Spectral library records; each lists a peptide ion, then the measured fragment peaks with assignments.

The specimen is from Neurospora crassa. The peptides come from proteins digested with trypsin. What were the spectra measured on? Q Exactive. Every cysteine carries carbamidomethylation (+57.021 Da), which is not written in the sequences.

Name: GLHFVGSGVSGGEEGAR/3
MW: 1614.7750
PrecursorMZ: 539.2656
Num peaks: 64
101.071 12
102.056 18 immonium E
104.054 6
108.045 13
110.072 100 immonium H
112.087 12 immonium R-17
115.087 12
117.067 7 int(GS-28)
120.081 57 immonium F
129.103 68
130.087 20
136.076 15
141.066 6
143.118 22 a2
145.061 12 int(GS)
147.113 25
157.109 6 y1-18
158.093 15 y1-17
159.077 10 int(GE-28)
159.092 6
171.114 6 b2
173.129 11
175.119 47 y1
183.150 8
184.074 21
185.165 11
187.072 12 int(GE)
187.108 13 int(VS)
197.129 7
201.123 12
213.160 7
215.140 10
229.118 10
252.077 8
290.161 8 b3-18
294.183 8
303.178 24 y3
308.172 23 b3
314.171 15
328.188 8
342.207 9
381.191 9
427.247 6 a4
432.220 22 y4
434.729 8
441.268 7
442.283 11
448.723 17
455.241 12 b4
471.749 9
514.247 6
521.096 9
549.761 7
554.311 8 b5
618.286 19 y6
624.321 9
629.025 8
636.349 9
660.310 16
675.307 28 y7
737.371 7 b8-18
755.391 10 b8
759.379 11
762.337 36 y8
Reliability: confident